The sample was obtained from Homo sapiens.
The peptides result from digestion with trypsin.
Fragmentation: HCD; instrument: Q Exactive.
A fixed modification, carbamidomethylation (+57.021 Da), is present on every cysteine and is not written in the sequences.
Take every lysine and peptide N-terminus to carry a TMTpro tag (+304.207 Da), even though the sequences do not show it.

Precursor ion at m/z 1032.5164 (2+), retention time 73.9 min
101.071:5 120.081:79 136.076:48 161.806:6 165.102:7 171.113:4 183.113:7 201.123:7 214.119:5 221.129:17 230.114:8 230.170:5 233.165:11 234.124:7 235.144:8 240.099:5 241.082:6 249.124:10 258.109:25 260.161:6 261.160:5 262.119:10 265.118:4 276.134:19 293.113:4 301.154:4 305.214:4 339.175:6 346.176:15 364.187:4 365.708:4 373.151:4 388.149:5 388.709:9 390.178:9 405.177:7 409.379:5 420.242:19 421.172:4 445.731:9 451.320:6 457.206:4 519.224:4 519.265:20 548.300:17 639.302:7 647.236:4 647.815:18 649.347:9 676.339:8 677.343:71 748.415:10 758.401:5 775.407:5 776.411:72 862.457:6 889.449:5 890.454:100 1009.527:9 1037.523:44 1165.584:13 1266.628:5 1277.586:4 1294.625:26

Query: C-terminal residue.
Alanine, i.e. A.

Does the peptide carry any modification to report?
No modification to report.

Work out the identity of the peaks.
y3 at 260.161, b1 at 420.242, b2 at 548.300, b3 at 677.343, b4 at 776.411, b5 at 890.454, b6 at 1037.523, b7 at 1165.584, b8 at 1294.625, b4-H2O at 758.401, b8-NH3 at 1277.586, a3 at 649.347, a4 at 748.415, a5 at 862.457, a6 at 1009.527, a8 at 1266.628, internal LG at 171.113, internal VT-H2O at 183.113, internal VT at 201.123, internal VN at 214.119, internal TF-CO at 221.129, internal QE-CO at 230.114, internal FL-CO at 233.165, internal NF-CO at 234.124, internal QE-H2O at 240.099, internal TF at 249.124, internal QE at 258.109, internal FL at 261.160, internal NF at 262.119, internal EY-CO at 265.118, internal FQ at 276.134, internal EY at 293.113, internal YVT-H2O at 346.176, internal YVT at 364.187, internal NFQ at 390.178, internal FQE at 405.177, internal QEY at 421.172, internal NFQE at 519.224, imm Q at 101.071, imm F at 120.081, imm Y at 136.076, whole tag at 305.214

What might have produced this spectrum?
1. DQEVNFQEYVTFLGA 0.99

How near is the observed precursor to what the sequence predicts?
Calculation gives m/z 1032.5159, hence an error of +0.5 ppm.

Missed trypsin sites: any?
Missed sites: 0.